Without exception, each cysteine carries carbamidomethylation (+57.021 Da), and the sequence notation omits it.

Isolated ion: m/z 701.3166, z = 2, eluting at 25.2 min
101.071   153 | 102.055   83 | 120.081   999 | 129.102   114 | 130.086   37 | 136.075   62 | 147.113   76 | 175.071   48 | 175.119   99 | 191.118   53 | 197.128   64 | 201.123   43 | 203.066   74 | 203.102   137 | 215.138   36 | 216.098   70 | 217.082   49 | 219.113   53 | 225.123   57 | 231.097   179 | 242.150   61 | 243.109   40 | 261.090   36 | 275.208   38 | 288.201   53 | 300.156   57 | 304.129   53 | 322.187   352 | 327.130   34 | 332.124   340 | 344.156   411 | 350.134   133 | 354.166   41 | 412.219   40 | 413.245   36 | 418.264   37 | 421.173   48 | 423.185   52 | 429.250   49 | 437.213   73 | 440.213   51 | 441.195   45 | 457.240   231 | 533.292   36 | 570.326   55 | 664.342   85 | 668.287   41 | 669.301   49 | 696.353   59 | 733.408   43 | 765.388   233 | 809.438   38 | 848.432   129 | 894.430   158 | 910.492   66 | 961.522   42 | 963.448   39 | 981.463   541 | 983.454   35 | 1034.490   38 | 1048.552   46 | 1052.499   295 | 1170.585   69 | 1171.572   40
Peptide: DSFASETNLDFR (99%)
Mods: none
Elemental formula: C60H88N16O23
Monoisotopic mass: 1400.6208 Da
Mass error: -1.6 ppm
Explained intensity: 56%
Backbone bonds with an ion: 9 of 11
Protein: Nuclear pore complex protein Nup205 (NUP205, Q92621)
Taxon: Homo sapiens
Observed mass: 1400.619 Da
Peaks accounted for: immonium E = 102.06; immonium F = 120.08; a2 = 175.07; y1 = 175.12; FA-CO internal = 191.12; b2 = 203.07; TN internal = 216.10; SE internal = 217.08; FA internal = 219.11; y2 = 322.19; b3-H2O = 332.12; b3 = 350.13; b4 = 421.17; y3 = 437.21; y5 = 664.34; y6 = 765.39; y7 = 894.43; y8-H2O = 963.45; y8 = 981.46; y9-H2O = 1034.49; y9 = 1052.50
Another precursor seems to contribute: TEMETIYDLGTK [z=2] - y1 = 147.11; b2 = 231.10; y4 = 418.26; y5 = 533.29; y6 = 696.35; y7 = 809.44; y8 = 910.49

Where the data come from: Taxon: Homo sapiens. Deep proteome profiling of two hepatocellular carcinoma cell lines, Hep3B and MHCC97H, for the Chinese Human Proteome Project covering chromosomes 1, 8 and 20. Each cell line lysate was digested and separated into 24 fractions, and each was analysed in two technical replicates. Recorded for this sample: run type: fraction series; strain: Hep3B; material: cells; health: hepatocellular carcinoma; method: Q Exactive, data-dependent LC-MS/MS; fraction: fraction 23. Fragmentation was done with HCD.